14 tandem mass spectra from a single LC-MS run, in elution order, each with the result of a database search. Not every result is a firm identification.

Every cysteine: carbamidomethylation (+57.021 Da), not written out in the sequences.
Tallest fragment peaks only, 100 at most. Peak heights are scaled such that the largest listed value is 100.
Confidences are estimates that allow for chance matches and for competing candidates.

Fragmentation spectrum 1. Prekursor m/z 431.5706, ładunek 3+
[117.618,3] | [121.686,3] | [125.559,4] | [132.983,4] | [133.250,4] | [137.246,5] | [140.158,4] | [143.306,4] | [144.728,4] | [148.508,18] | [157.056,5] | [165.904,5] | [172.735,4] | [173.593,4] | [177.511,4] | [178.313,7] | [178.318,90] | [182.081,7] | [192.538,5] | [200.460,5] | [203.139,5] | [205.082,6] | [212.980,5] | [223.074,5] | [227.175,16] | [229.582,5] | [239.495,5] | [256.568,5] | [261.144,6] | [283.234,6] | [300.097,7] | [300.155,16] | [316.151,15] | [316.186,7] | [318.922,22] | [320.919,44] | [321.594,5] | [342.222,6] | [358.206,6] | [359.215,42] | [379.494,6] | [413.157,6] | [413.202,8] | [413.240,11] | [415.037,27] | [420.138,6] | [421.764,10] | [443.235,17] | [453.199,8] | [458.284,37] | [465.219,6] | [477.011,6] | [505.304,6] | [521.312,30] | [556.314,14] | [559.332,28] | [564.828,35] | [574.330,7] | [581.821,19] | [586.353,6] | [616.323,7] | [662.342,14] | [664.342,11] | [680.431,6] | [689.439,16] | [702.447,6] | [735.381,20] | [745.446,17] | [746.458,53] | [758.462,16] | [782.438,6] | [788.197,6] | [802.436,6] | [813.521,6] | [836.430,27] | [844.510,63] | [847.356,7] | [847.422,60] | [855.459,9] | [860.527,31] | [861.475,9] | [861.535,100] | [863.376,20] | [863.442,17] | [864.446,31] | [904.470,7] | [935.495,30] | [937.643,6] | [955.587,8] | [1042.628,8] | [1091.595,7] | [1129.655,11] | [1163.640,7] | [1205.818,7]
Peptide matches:
1. NARVTAKVPSSY	99%
Fragment matches:
- 359.215: c3
- 458.284: c4
- 564.828: c11²⁺
- 521.312: c10²⁺
- 935.495: z9
- 559.332: c5
- 836.430: z8
- 735.381: z7
- 581.821: z11²⁺
- 758.462: c7
- 556.314: b11²⁺
- 664.342: z6
- 453.199: y4
- 1163.640: z11+H
- 1091.595: z10
- 182.081: y1
- 358.206: c3-H

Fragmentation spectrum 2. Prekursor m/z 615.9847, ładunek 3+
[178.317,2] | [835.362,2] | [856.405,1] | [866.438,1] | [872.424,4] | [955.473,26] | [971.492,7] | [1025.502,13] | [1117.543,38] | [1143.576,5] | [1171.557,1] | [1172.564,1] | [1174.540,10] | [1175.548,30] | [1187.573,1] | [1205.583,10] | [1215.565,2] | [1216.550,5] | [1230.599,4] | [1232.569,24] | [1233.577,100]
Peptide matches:
1. TLPPSREEM(+15.99)TKNQVSL	60%
Fragment matches:
- 866.438: c15²⁺

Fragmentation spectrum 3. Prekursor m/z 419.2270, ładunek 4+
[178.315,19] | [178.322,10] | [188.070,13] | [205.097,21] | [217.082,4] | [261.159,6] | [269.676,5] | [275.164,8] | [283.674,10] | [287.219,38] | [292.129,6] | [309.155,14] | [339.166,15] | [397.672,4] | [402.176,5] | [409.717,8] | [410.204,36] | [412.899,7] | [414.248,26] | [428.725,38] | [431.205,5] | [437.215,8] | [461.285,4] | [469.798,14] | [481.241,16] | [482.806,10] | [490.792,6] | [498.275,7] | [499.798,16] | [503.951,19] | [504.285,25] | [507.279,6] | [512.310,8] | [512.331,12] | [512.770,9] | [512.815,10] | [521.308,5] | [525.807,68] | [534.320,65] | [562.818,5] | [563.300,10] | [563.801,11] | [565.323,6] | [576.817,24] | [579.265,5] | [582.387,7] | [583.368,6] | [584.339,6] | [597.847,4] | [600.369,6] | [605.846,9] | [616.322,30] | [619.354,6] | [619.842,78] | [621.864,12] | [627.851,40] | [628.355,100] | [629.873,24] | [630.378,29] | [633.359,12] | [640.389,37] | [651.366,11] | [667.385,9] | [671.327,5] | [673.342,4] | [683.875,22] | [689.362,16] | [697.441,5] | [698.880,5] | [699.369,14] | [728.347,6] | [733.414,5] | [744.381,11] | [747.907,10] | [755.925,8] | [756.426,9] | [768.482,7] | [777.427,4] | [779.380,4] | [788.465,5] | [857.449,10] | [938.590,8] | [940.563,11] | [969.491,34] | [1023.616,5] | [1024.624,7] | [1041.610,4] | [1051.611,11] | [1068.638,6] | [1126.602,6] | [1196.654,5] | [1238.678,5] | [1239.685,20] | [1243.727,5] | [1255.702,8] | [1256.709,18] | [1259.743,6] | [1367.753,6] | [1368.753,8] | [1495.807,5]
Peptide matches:
1. YQQHPGKAPKLMIY	99%
Fragment matches:
- 619.842: z11²⁺
- 627.851: y11²⁺
- 428.725: c7²⁺
- 504.285: c13³⁺+i
- 576.817: c10²⁺
- 683.875: z12²⁺
- 1239.685: z11+H
- 503.951: c13³⁺
- 309.155: c2
- 633.359: c11²⁺
- 651.366: z5
- 747.907: z13²⁺
- 512.770: c9²⁺
- 667.385: y5
- 437.215: c3
- 1368.753: z12+H+i
- 498.275: b13³⁺
- 728.347: c6
- 1367.753: z12+H
- 292.129: b2
- 583.368: int(PKLMI)
- 1238.678: z11
- 671.327: c5
- 1495.807: z13+H
- 698.880: c12²⁺
- 402.176: b3-H2O

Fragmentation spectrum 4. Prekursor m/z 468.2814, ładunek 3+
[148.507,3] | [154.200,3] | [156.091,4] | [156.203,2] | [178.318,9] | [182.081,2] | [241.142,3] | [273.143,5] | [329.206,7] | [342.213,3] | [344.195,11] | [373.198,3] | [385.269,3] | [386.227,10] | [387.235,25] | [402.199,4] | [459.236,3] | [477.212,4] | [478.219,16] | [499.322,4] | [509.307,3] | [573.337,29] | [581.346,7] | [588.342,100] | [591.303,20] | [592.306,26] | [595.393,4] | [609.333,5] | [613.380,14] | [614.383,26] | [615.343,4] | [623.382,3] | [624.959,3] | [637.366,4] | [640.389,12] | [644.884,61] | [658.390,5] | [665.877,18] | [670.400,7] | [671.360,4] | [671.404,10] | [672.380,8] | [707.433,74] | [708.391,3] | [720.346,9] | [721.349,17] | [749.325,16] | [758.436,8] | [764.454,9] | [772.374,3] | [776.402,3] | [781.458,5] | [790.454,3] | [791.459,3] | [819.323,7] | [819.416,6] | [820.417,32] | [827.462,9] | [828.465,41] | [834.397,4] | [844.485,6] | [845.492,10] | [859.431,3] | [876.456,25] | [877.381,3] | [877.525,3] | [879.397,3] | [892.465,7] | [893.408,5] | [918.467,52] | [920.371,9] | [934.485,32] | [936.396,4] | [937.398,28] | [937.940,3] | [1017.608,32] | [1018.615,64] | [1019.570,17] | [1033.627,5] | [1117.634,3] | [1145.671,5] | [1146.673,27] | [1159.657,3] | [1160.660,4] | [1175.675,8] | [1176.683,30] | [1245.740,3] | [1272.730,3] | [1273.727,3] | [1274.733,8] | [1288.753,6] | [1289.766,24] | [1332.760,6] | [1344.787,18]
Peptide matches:
1. LQQRPGQPPRLL	99%
Fragment matches:
- 588.342: c10²⁺
- 707.433: z6
- 1018.615: z9+H
- 644.884: c11²⁺
- 1017.608: z9
- 573.337: z10²⁺
- 1146.673: z10+H
- 387.235: c3
- 1019.570: c9
- 640.389: c5
- 386.227: c3-H
- 764.454: z7
- 1274.733: z11+H
- 1175.675: c10
- 581.346: y10²⁺
- 1288.753: c11
- 1145.671: z10
- 1033.627: y9
- 595.393: y5
- 637.366: z11²⁺
- 1273.727: z11
- 385.269: z3
- 877.525: y8
- 509.307: z9²⁺
- 342.213: a3

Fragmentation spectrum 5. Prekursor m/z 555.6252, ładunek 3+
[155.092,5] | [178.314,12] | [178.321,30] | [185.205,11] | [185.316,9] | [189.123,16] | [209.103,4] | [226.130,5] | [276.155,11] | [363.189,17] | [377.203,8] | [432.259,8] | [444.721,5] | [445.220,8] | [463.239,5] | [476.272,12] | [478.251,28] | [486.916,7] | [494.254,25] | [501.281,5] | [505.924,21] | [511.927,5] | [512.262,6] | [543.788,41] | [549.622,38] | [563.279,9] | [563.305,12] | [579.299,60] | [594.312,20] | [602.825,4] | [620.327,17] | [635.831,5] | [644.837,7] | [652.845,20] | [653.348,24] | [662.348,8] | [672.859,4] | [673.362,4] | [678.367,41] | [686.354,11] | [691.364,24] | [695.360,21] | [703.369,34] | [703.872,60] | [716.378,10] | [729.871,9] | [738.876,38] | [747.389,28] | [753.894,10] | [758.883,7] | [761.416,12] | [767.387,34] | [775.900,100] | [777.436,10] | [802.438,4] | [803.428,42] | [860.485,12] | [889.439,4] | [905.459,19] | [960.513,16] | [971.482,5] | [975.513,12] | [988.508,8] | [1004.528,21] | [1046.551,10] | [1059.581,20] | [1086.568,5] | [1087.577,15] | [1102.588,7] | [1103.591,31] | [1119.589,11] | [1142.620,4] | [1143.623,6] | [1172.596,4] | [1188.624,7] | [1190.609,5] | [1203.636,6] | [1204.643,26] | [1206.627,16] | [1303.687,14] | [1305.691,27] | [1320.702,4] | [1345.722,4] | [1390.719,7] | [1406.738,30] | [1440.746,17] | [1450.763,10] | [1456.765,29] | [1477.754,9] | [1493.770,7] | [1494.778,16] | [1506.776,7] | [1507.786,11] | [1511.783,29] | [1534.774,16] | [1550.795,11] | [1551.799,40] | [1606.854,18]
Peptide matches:
1. HAHLSGADVVVTTTSGL	99%
Fragment matches:
- 775.900: c16²⁺
- 579.299: y6
- 703.872: c14²⁺
- 678.367: y7
- 543.788: b11²⁺
- 549.622: precursor-H2O³⁺
- 738.876: b15²⁺
- 767.387: b16²⁺
- 1103.591: c11
- 1406.738: c14
- 1511.783: z16
- 1456.765: y15
- 478.251: y5
- 747.389: c15²⁺
- 1305.691: c13
- 1204.643: c12
- 494.254: b10²⁺
- 653.348: c13²⁺
- 691.364: c7
- 1004.528: c10
- 695.360: b14²⁺
- 594.312: b12²⁺
- 905.459: c9
- 620.327: c6
- 1440.746: z15
- 363.189: c3
- 1206.627: y13
- 189.123: y2
- 1303.687: z14
- 860.485: z9
- 563.305: c5
- 975.513: z10
- 476.272: c4
- 761.416: z8
- 276.155: y3
- 1550.795: c16
- 1119.589: y12
- 686.354: b14-H2O²⁺
- 777.436: y8
- 1046.551: z11
- 729.871: b15-H2O²⁺
- 563.279: z6
- 662.348: z7
- 377.203: y4
- 644.837: b13²⁺
- 1493.770: c15
- 1102.588: c11-H
- 1203.636: c12-H
- 635.831: b13-H2O²⁺
- 1086.568: b11
- 155.092: c1
- 463.239: z5+H
- 226.130: c2
- 1190.609: z13
- 444.721: b9²⁺
- 602.825: c12²⁺
- 209.103: b2

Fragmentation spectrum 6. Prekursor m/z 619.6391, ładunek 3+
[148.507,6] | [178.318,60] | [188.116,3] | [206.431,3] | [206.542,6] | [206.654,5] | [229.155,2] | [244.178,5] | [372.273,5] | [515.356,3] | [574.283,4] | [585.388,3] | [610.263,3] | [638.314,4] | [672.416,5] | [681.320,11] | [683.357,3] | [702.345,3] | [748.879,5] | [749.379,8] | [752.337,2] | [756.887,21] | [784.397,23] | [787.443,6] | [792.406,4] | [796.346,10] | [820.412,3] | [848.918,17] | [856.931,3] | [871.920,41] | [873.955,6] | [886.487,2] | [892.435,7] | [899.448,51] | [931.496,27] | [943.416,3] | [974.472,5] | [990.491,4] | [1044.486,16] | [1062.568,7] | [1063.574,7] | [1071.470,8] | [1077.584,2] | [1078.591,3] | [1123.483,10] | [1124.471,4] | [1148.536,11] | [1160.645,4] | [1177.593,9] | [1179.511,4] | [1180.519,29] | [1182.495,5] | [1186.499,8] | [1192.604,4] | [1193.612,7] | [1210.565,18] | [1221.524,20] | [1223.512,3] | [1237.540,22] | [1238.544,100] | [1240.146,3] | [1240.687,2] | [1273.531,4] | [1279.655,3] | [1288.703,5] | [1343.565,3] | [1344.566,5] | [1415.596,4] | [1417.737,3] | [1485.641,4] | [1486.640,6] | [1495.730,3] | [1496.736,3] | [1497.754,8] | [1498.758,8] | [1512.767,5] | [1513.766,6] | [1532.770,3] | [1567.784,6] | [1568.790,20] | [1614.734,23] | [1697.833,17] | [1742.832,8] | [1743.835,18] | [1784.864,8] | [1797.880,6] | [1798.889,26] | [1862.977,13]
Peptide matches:
1. GSEAFATDFQDSAAAKKL	99%
Fragment matches:
- 871.920: c17²⁺
- 784.397: z15²⁺
- 1614.734: c16
- 756.887: y14²⁺
- 1568.790: z15+H
- 848.918: z16²⁺
- 1697.833: z16+H
- 681.320: c7
- 796.346: c8
- 1177.593: z11
- 1498.758: z14+H+i
- 1742.832: c17
- 1497.754: z14+H
- 1071.470: c10
- 1784.864: z17+H
- 1186.499: c11
- 749.379: z14²⁺+i
- 892.435: z17²⁺
- 1063.574: z10+H
- 1062.568: z10
- 1193.612: y11
- 1567.784: z15
- 1486.640: c15
- 787.443: z8
- 1513.766: y14+i
- 672.416: z7
- 748.879: z14²⁺
- 1344.566: c13
- 244.178: z2
- 372.273: z3
- 1512.767: y14
- 792.406: y15²⁺
- 1273.531: c12
- 1485.641: c15-H
- 1415.596: c14
- 1496.736: z14
- 683.357: y13²⁺
- 585.388: z6
- 1078.591: y10
- 1279.655: z12+H
- 943.416: c9
- 1343.565: c13-H
- 515.356: z5+H
- 856.931: y16²⁺
- 1495.730: y14-NH3

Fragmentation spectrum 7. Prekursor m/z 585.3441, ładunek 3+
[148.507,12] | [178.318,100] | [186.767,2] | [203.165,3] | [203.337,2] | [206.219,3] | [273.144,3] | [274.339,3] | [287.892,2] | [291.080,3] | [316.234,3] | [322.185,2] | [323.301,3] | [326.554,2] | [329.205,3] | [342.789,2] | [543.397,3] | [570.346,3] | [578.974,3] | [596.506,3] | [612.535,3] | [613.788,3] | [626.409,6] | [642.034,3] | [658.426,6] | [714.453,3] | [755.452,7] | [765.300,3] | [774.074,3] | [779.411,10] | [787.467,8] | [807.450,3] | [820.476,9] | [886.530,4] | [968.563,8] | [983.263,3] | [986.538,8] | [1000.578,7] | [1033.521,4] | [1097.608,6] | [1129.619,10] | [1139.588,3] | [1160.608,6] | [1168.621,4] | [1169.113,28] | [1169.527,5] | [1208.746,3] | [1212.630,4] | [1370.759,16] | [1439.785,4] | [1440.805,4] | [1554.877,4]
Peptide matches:
1. AKVKVDEVGGEALGRLL	99%
Fragment matches:
- 1370.759: c14
- 1129.619: c11
- 820.476: c16²⁺
- 787.467: c7
- 968.563: z10
- 755.452: z7
- 1000.578: c10
- 658.426: c6
- 626.409: z6
- 1097.608: z11
- 1554.877: y15
- 1212.630: z12
- 1440.805: z14+H
- 886.530: c8
- 1439.785: z14
- 543.397: c5
- 316.234: c3

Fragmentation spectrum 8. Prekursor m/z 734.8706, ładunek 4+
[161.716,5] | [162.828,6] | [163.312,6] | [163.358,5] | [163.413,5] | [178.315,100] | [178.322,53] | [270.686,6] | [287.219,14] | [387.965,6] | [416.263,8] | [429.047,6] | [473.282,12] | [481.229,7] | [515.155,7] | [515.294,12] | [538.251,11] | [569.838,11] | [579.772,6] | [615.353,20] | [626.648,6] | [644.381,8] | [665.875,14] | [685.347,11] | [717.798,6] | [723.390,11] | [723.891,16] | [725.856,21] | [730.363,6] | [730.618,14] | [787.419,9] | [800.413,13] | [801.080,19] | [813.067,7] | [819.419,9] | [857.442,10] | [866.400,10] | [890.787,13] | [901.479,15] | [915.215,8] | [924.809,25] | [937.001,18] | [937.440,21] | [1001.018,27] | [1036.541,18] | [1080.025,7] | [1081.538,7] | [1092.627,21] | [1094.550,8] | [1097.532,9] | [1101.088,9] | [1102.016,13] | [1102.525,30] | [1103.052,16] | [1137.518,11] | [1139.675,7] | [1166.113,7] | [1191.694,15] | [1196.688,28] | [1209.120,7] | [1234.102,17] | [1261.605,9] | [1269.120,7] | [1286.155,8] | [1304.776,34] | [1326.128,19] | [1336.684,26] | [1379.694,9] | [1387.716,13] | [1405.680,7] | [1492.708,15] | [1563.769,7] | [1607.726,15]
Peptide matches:
1. LREGKQVGSGVTTDQVQAEAKESGPTTY	99%
Fragment matches:
- 1001.018: c19²⁺
- 924.809: c27³⁺
- 937.440: z9
- 615.353: c12²⁺
- 1326.128: z26²⁺
- 1036.541: c20²⁺
- 723.891: c14²⁺+i
- 1492.708: z14
- 1607.726: z15
- 730.618: precursor-NH3⁴⁺
- 665.875: c13²⁺
- 287.219: c2
- 800.413: b23³⁺
- 515.294: c10²⁺
- 473.282: c4
- 723.390: c14²⁺
- 538.251: y5
- 1137.518: z11
- 866.400: z8
- 857.442: c25³⁺
- 787.419: c15²⁺
- 1261.605: z25²⁺
- 819.419: b24³⁺
- 416.263: c3
- 481.229: y4
- 730.363: precursor-H2O⁴⁺

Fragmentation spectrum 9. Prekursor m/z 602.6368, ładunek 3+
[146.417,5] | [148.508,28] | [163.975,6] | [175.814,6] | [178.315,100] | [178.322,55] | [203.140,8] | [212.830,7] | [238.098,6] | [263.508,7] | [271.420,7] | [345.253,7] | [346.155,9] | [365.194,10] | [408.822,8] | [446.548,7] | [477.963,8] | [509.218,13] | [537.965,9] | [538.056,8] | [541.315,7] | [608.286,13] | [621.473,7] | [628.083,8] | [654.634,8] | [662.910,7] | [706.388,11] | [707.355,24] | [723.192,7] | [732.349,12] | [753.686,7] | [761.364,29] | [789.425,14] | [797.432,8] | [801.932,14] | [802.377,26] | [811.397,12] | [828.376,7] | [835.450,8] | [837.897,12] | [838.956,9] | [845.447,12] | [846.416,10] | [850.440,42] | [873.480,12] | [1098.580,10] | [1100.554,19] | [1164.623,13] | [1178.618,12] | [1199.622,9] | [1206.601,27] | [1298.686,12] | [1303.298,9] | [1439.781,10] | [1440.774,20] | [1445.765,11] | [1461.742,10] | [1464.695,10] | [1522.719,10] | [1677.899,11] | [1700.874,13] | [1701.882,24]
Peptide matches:
1. CPAYVVKSVPGCEGVAL	99%
Fragment matches:
- 761.364: c14²⁺
- 802.377: y8
- 707.355: c6
- 1100.554: z11
- 608.286: c5
- 509.218: c4
- 1298.686: z13
- 837.897: b16²⁺
- 1464.695: c13
- 1461.742: z14
- 846.416: c16²⁺
- 1199.622: z12
- 346.155: c3
- 203.140: y2
- 835.450: c7

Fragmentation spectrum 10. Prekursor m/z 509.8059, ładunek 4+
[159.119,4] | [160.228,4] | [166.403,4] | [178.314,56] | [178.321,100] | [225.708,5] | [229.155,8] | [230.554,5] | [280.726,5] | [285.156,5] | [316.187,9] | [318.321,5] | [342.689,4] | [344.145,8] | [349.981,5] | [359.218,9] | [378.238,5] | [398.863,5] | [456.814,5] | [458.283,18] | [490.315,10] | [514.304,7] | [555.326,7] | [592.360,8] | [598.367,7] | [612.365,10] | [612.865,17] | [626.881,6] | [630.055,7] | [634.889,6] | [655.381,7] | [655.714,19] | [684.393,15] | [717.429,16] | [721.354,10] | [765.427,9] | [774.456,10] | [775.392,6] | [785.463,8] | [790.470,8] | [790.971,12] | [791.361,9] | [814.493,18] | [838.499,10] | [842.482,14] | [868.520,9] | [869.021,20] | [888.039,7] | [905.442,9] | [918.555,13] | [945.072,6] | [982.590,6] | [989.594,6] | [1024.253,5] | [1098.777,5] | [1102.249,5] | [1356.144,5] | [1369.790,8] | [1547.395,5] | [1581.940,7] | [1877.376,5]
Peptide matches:
1. GQVRLVDGKGVPIPNKVIF	99%
Fragment matches:
- 869.021: z16²⁺+i
- 458.283: c4
- 814.493: z7
- 717.429: y6
- 684.393: z13²⁺
- 842.482: c8
- 790.971: z15²⁺+i
- 612.365: c12²⁺
- 490.315: z4
- 838.499: c16²⁺
- 774.456: c15²⁺
- 868.520: z16²⁺
- 359.218: y6²⁺
- 785.463: c7
- 592.360: c17³⁺
- 790.470: z15²⁺
- 598.367: z11²⁺
- 555.326: b11²⁺
- 630.055: c18³⁺
- 514.304: c10²⁺
- 888.039: c17²⁺
- 634.889: y12²⁺
- 626.881: z12²⁺
- 285.156: b3
- 378.238: y3

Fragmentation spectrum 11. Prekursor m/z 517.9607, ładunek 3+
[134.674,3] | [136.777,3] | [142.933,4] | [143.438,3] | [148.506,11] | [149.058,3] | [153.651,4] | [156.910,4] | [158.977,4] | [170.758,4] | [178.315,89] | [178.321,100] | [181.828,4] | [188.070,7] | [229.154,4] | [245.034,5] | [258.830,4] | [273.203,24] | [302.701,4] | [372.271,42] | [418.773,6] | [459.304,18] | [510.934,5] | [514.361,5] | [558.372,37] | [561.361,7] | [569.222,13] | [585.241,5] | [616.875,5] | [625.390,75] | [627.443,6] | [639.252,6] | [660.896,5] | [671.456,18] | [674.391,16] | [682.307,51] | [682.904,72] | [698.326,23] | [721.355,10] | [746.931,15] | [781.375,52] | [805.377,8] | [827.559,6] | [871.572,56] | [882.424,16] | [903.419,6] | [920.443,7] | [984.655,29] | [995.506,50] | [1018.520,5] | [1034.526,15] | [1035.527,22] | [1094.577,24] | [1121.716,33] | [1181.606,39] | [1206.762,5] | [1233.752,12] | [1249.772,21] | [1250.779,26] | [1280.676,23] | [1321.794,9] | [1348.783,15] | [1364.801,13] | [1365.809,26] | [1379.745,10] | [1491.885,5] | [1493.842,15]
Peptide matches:
1. RVVSVLTVLHQDW	99%
Fragment matches:
- 625.390: c11²⁺
- 682.904: c12²⁺
- 871.572: c8
- 781.375: z6
- 682.307: z5
- 995.506: z8
- 372.271: c3
- 1181.606: z10
- 558.372: c5
- 1121.716: c10
- 984.655: c9
- 1250.779: c11+i
- 273.203: c2
- 1094.577: z9
- 1280.676: z11
- 698.326: y5
- 1249.772: c11
- 459.304: c4
- 671.456: c6
- 882.424: z7
- 674.391: b12²⁺
- 1364.801: c12
- 569.222: z4
- 1379.745: z12
- 561.361: c10²⁺
- 418.773: b8-H2O²⁺
- 616.875: b11²⁺
- 585.241: y4

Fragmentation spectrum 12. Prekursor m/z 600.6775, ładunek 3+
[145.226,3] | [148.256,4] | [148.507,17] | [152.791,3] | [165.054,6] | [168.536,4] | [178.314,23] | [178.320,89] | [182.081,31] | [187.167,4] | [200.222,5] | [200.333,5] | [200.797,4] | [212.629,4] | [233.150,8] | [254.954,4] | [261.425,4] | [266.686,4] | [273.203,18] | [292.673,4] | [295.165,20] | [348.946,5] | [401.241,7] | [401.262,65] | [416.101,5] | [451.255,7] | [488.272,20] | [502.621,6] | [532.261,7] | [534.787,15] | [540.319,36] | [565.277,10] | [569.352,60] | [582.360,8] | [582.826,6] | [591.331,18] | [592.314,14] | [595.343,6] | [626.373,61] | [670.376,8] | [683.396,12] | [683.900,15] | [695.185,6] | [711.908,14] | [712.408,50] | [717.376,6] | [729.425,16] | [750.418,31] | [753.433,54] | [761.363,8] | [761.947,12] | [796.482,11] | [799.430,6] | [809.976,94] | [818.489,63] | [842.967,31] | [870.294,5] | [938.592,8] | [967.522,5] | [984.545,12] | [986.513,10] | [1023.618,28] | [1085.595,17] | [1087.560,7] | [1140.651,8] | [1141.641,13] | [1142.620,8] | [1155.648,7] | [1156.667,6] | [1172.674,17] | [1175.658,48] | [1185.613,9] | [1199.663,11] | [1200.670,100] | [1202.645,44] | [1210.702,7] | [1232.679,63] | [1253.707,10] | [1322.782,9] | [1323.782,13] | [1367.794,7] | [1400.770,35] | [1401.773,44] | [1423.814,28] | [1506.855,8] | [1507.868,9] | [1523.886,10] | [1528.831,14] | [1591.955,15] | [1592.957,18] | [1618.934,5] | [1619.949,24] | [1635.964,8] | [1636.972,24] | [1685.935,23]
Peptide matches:
1. VRQAPGKGLEWIGIIY	90%
Fragment matches:
- 809.976: b15²⁺
- 401.262: c3
- 1232.679: z11
- 818.489: c15²⁺
- 626.373: c6
- 569.352: c5
- 753.433: b14²⁺
- 1175.658: z10
- 1401.773: z13+H
- 1400.770: z13
- 842.967: z15²⁺
- 182.081: y1
- 1685.935: z15+H
- 295.165: y2
- 591.331: b6-H2O
- 273.203: c2
- 592.314: b6-NH3
- 1528.831: z14
- 761.947: c14²⁺
- 1635.964: c15
- 1618.934: b15

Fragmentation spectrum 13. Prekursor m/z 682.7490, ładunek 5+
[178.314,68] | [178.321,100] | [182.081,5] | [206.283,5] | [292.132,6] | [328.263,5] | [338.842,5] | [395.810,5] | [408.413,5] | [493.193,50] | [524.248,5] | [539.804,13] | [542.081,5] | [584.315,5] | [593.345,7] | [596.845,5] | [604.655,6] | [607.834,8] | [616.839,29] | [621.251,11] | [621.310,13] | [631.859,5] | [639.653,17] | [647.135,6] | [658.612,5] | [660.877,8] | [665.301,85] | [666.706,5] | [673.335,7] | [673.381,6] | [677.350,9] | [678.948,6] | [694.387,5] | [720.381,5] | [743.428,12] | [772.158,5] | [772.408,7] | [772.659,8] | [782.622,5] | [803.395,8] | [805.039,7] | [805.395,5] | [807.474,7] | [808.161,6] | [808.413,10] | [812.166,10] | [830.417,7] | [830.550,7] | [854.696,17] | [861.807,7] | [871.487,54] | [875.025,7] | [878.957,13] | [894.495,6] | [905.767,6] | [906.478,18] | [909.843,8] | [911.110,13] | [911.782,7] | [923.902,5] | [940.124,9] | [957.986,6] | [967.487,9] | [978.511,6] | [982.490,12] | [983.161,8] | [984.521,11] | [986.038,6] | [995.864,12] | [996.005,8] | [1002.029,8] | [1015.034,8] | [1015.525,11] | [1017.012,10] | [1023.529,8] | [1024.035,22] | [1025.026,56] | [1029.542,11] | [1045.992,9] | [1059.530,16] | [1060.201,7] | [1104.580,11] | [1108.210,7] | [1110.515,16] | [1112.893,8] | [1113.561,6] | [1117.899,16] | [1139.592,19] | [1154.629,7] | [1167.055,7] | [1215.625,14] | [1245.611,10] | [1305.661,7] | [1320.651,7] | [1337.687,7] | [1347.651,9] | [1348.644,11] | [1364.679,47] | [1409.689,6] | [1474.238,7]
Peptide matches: unassigned

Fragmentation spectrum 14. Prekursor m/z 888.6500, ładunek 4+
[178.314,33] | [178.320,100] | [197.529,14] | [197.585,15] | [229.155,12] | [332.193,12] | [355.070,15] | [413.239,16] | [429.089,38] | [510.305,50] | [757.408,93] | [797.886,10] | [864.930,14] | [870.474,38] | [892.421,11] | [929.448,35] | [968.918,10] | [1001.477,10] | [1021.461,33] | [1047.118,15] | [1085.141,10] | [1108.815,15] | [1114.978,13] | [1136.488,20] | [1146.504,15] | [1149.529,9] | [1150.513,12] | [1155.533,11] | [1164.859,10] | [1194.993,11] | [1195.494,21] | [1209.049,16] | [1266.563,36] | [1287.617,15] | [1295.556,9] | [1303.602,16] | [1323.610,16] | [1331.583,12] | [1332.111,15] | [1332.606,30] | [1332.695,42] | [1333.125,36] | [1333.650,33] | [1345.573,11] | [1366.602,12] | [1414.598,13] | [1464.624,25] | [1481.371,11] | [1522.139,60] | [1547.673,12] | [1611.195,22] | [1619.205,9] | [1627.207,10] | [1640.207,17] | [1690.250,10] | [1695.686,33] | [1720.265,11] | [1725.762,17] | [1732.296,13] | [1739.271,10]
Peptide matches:
1. SAVGEASICEDDWNSGERFTCTVTHTDLPSPL	99%
Fragment matches:
- 1522.139: c27²⁺
- 510.305: z5
- 1266.563: z22²⁺
- 929.448: z16²⁺
- 1021.461: c10
- 1695.686: c16
- 1464.624: c26²⁺
- 1611.195: z28²⁺
- 1195.494: c21²⁺+i
- 1136.488: c11
- 413.239: y4
- 1209.049: z21²⁺
- 1146.504: c31³⁺
- 1047.118: b28³⁺
- 864.930: z15²⁺
- 1114.978: c20²⁺
- 229.155: y2
- 332.193: c4
- 892.421: c9
- 1345.573: c24²⁺
- 1194.993: c21²⁺
- 1085.141: c29³⁺
- 1627.207: c29²⁺
- 1001.477: z18²⁺
- 1619.205: y28²⁺

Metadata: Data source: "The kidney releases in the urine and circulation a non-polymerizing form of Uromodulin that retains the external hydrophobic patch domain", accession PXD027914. Material from Homo sapiens was analysed. Immunoprecipitation with anti-THP+EHP antibody; urea denaturation, TCEP reduction, chloroacetamide alkylation, PNGase F deglycosylation, trypsin/LysC or chymotrypsin digestion, C18 cleanup; Orbitrap Fusion Lumos (CID or EThcD) or Exploris 480 with FAIMS. Sample conditions: method: Orbitrap Fusion Lumos, chymotrypsin digest, EThcD. The peptides come from proteins digested with chymotrypsin. For these spectra the fragmentation method was EThcD.